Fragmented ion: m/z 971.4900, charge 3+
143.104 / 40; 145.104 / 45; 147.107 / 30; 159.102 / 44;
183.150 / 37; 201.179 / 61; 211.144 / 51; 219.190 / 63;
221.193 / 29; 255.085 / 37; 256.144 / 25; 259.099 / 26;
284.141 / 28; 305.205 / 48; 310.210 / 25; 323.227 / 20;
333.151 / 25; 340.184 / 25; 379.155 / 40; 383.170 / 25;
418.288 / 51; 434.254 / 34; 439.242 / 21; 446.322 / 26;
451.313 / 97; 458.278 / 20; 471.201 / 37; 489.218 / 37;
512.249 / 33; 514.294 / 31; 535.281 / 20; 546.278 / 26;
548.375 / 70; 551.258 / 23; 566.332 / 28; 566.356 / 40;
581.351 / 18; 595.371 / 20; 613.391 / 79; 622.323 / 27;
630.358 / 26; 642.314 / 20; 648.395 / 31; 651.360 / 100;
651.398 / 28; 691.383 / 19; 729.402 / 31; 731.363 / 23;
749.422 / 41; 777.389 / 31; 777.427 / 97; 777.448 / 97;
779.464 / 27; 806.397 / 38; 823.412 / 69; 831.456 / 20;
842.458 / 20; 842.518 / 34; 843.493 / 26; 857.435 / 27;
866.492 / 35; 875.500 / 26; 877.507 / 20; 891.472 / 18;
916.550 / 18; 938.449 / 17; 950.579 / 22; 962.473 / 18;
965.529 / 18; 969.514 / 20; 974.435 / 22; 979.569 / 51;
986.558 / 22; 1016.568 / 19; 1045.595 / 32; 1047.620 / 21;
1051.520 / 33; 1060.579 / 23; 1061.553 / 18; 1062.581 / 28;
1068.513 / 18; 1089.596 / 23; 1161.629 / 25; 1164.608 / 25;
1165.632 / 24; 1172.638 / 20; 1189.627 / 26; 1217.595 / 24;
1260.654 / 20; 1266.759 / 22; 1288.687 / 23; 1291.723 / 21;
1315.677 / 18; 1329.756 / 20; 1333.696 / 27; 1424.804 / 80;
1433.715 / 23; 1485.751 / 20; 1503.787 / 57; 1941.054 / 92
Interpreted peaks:
ion	m/z
y1	451.313
y2	566.356
y3	729.402
y7	1161.629
b1	434.254
b3	648.395
b4	777.427
b6	1060.579
b8	1288.687
y9-NH3	1315.677
y10-H2O 2+	731.363
Sequence: (itraq8)-ETIEPWLDGSFNGN(deam)GFLYDK(itraq8) selected as M+1
Confidence: 0.20
Other candidates: (itraq8)-ETIEPWLDGSFN(deam)GNGFLYDK(itraq8) selected as M+1 - 0.10; (itraq8)-ETIEPWLDGSFN(deam)GN(deam)GFLYDK(itraq8) - 0.10; anything else - 0.60
The 1 Da shift has two readings: isotope or deamidation.
Neutral mass: 2911.448 Da (M+1 peak)

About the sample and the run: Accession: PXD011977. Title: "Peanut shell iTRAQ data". Sample source (organism): Arachis hypogaea. Sample conditions: run type: fraction series; material: shell; extract: high-pH reversed-phase peptide fraction; itraq channels: mixed treatment conditions. Peptides were generated by digestion with trypsin. The instrument used was TripleTOF 5600.